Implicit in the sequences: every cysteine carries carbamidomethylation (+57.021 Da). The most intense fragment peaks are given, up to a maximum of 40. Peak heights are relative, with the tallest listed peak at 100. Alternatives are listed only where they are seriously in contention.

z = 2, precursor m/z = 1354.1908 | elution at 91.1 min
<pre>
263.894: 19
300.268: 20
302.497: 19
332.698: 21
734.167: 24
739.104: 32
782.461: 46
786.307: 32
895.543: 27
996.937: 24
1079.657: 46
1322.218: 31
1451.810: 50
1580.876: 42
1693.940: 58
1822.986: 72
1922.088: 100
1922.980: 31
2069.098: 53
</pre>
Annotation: 782.46 -> y_7 | 895.54 -> y_8 +L | 1079.66 -> y_10 +AL | 1451.81 -> y_14 | 1580.88 -> y_15 +E | 1693.94 -> y_16 +L | 1822.99 -> y_17 +E | 1922.09 -> y_18 +V | 2069.10 -> y_19 +F | 786.31 -> b_7
Top hit: M(ox)TDFGAFVELESGIDALLHVSQIAK - probable, 90%
Elemental formula: C121H191N29O39S
Theoretical neutral mass: 2706.3575 Da
Species: Anaerostipes caccae
Neutral mass: 2706.367 Da

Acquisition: Organisms in this study: Anaerostipes caccae and Pseudoramibacter alactolyticus. Cleaved with trypsin. Fragmentation: HCD; instrument: Q Exactive.